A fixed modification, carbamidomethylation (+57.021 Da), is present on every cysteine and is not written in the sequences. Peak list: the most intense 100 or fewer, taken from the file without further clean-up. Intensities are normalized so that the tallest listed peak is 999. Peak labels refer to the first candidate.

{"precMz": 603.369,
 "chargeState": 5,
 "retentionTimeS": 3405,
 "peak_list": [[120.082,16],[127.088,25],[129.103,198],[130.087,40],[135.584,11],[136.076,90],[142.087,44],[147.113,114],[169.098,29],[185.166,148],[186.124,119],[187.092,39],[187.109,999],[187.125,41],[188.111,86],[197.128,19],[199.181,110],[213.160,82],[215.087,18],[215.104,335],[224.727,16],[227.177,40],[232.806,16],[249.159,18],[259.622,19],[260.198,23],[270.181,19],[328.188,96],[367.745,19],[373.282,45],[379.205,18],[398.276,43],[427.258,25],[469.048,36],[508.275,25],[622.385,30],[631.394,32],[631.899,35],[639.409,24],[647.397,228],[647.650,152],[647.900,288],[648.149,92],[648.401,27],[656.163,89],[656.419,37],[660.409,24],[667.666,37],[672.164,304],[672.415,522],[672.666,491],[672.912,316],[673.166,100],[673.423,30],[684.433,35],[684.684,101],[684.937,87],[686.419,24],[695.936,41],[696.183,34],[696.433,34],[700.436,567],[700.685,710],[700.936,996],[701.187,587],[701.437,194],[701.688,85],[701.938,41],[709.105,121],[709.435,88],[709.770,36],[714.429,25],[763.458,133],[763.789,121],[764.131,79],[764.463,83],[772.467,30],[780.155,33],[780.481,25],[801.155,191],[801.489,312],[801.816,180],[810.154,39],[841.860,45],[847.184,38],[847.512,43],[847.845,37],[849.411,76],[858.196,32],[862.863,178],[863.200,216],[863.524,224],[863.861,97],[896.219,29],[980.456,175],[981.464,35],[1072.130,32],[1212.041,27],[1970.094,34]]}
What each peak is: 120.082 Imm-F, 129.103 y1-H2O, 130.087 y1-NH3, 136.076 Imm-Y, 147.113 y1, 187.109 a2, 188.111 a2 isotope, 215.104 b2, 260.198 y2, 270.181 internal IVG, 328.188 b3, 373.282 y3, 398.276 internal IVGK, 427.258 b4, 622.385 y15+++, 709.105 y17+++, 709.435 y17+++ isotope, 709.770 y17+++ 2nd isotope, 763.458 y18+++, 763.789 y18+++ isotope, 764.131 y18+++ 2nd isotope, 764.463 y18+++ 3rd isotope, 801.155 y19+++, 801.489 y19+++ isotope, 862.863 y21+++, 863.200 y21+++ isotope
Candidates: {"DVIVGKIYFLLVRIKIKHM[+15.9949]EIDIIK": "90%"}
PTMs: oxidation on M19; Protein: Vacuolar protein sorting-associated protein 26B (VPS26B, Q4G0F5); Position in protein: 187-211; Species: Homo sapiens; Residues the ladder does not order: D1-V2, G5-K6, F9-L10, L11-D22

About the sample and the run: Sample species: Homo sapiens. Peptides were produced with trypsin as the protease. The spectra were recorded with HCD fragmentation.